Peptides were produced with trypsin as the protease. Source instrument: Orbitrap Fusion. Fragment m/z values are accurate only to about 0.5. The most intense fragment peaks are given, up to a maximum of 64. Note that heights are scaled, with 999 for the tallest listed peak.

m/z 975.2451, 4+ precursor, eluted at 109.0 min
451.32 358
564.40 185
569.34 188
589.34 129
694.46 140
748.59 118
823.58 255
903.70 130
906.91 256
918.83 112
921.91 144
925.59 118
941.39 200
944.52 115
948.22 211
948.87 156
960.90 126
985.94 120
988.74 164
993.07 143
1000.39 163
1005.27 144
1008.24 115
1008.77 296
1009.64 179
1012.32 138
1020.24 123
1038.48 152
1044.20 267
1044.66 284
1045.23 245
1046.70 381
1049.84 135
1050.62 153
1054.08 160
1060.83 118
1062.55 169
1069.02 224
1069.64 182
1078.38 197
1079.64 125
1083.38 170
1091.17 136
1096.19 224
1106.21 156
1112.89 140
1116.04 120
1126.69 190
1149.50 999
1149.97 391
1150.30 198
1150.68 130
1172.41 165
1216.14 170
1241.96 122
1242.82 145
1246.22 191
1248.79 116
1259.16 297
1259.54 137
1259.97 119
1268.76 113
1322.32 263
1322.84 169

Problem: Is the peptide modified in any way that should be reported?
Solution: The answer is yes: a TMTpro tag on the N-terminus, carbamidomethylation on C6, a TMTpro tag on K11 and carbamidomethylation on C14.

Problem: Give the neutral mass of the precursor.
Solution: Using (m/z − 1.00728) × 4, the mass is 3896.951 Da.

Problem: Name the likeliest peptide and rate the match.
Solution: (tmtpro)-YILEWC(cam)VLSDK(tmtpro)APC(cam)IADWQQEDGTVHR
P(correct): 0.99
Other candidates: n/a

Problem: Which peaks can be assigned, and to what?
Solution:
569.34	y5
941.39	y8 +QED
1069.64	y9 +Q
1259.16	y19 2+
694.46	b3 +(tmtpro)-YIL
823.58	b4 +E
1268.76	b7 +WC(cam)V
1008.77	b11 2+
1044.20	b12 2+ +A
1322.32	b17 2+
1149.50	y17-H2O 2+ or y17-NH3 2+